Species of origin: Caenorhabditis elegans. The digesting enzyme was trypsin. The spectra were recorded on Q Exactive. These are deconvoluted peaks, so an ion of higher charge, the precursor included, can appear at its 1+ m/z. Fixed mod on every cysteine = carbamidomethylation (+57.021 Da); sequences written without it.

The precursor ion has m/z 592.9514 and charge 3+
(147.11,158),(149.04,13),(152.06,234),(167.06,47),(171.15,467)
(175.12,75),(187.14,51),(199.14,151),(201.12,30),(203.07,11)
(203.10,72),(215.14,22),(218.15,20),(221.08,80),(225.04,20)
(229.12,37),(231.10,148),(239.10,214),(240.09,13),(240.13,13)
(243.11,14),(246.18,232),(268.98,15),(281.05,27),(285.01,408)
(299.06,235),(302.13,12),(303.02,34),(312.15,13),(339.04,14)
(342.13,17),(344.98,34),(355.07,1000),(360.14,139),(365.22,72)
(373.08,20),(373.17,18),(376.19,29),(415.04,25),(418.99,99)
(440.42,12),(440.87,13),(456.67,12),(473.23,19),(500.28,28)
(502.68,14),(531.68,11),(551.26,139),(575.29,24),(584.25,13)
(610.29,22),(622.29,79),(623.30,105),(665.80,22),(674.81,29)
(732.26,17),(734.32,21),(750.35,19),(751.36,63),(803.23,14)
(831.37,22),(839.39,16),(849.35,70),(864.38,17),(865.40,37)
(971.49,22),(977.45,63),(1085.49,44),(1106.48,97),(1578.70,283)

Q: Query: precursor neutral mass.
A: That works out to 1775.832 Da: (m/z − 1.00728) × 3.

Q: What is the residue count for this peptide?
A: 15 amino acid residues.

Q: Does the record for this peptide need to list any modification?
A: No, none to report.

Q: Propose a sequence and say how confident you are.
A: VVTEEIEKDDEEDVK, 99%

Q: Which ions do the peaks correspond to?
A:
171.15	a2
1578.70	y13
246.18	y2
147.11	y1
199.14	b2
360.14	int(TEE)
1106.48	y9
849.35	y7
977.45	y8
674.81	y11^2
665.80	y11-H2O^2
610.29	y10^2
734.32	y6
473.23	y4-NH3
373.17	int(EKD)
342.13	int(TEE-H2O)
839.39	y14^2

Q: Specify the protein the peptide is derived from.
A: Putative ATP-dependent RNA helicase T26G10.1 (T26G10.1, P34580), residues 28 to 42.

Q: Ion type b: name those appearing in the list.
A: b2.